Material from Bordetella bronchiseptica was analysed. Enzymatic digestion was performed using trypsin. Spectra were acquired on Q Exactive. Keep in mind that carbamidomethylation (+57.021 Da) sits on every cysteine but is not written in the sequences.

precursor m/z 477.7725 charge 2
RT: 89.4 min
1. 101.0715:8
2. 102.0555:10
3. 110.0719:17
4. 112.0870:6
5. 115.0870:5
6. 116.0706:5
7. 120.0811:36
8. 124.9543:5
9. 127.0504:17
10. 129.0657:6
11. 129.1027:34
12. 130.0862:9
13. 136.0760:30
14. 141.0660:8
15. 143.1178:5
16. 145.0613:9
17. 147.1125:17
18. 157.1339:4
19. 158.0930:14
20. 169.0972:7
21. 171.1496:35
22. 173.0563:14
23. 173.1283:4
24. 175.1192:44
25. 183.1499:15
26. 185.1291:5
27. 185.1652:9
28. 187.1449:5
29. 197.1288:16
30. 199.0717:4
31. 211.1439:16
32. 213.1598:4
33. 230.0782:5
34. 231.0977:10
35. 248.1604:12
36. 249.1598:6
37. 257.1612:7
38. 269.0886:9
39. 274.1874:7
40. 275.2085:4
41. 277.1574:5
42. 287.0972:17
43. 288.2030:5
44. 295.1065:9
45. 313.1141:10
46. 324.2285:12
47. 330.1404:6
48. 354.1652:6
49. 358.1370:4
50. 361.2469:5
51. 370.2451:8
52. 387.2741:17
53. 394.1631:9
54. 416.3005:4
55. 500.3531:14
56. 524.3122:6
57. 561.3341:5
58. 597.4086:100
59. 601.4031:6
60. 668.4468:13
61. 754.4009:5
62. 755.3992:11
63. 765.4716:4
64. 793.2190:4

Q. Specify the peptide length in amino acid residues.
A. 9 amino acid residues.

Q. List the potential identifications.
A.
1) GDNAPILVR (very high)

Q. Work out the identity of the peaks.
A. y1+ at 175.12, y2+ at 274.19, y3+ at 387.27, y4+ at 500.35, y5+ at 597.41, y6+ at 668.45, b2+ at 173.06, b3+ at 287.10, b4+ at 358.14, y1-NH3+ at 158.09, y2-NH3+ at 257.16, y3-NH3+ at 370.25, y7-NH3+ at 765.47, b3-H2O+ at 269.09, a2+ at 145.06, a4+ at 330.14, internal-PIL at 324.23, immonium R-NH3 at 112.09

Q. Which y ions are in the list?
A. y1, y2, y3, y4, y5 and y6.

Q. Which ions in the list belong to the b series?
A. b2, b3 and b4.

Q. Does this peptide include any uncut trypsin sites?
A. Zero missed sites.

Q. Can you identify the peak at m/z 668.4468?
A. m/z 668.4468 is labelled y6+, which refers to the last 6 residues (APILVR), charge 1+.